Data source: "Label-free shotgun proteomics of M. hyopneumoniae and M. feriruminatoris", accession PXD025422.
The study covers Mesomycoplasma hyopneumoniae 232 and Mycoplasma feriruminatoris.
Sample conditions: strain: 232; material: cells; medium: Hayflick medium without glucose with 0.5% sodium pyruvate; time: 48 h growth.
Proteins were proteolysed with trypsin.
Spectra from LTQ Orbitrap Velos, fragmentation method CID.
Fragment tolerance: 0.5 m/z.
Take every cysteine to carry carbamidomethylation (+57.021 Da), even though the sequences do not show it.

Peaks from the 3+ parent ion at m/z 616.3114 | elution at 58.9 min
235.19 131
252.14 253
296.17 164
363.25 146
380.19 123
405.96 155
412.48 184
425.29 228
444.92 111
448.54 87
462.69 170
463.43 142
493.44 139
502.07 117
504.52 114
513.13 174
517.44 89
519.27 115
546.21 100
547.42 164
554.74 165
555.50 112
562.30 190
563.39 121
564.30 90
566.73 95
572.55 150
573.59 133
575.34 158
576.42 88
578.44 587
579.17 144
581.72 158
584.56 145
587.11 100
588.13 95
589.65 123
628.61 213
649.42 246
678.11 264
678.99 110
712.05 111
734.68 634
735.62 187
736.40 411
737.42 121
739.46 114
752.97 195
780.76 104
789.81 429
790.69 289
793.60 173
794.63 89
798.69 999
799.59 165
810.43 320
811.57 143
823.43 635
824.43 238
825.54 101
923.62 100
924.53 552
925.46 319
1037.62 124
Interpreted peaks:
b2 252.14
b3 380.19
b7 2+ 405.96
y3 425.29
y8 2+ or b8 2+ 462.69
b9 2+ 513.13
y9 2+ 519.27
y10 2+ 554.74
y4 562.30
b5-NH3 575.34
y15 3+ 578.44
y11 2+ 628.61
y5 649.42
y12 2+ 678.11
b13 2+ 712.05
y13 2+ 734.68
y6 736.40
y6 isotope 737.42
b6 739.46
b14 2+ 793.60
y14 2+ 798.69
b7 810.43
b7 isotope 811.57
y7 823.43
y7 isotope 824.43
b8 923.62
y8 924.53
y8 isotope 925.46
y9 1037.62
Possible sequences:
  NHQLVFALTSSSHYSR	0.99
Chemical formula: C81H123N25O25; Calculated mass: 1845.9122 Da; Error: +0.1 ppm; Protein: Lipoprotein (mhp377, Q600S7); Species: Mesomycoplasma hyopneumoniae; Stretches of unproven order: S15-R16